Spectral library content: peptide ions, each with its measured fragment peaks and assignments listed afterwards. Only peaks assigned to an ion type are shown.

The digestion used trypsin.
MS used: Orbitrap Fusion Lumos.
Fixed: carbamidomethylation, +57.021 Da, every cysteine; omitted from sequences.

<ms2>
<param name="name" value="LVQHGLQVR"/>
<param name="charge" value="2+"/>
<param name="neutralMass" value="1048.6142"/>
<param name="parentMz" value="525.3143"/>
<mz>101.071 110.071 175.117 185.164 213.159 341.216 515.329 572.350 709.408 820.440 837.467 936.534 1049.612</mz>
<I>11 8 10 33 10 6 5 63 100 13 48 21 64</I>
<ann>"immonium Q" "immonium H" "y(1)" "a(2)" "b(2)" "b(3)" "y(4)" "y(5)" "y(6)" "y(7)-NH3" "y(7)" "y(8)" "precursor"</ann>
</ms2>
Posterior probability: 99%

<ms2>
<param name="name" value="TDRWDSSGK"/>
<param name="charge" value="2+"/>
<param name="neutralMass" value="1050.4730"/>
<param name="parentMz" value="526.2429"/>
<mz>129.102 130.086 147.113 204.134 291.165 378.198 674.288 761.318 820.356 835.407 848.352 905.375</mz>
<I>97 69 100 34 19 35 57 19 15 32 20 38</I>
<ann>"y(1)-H2O" "y(1)-NH3" "y(1)" "y(2)" "y(3)" "y(4)" "b(5)" "b(6)" "a(7)" "y(7)" "b(7)" "b(8)"</ann>
</ms2>
Posterior probability: 99%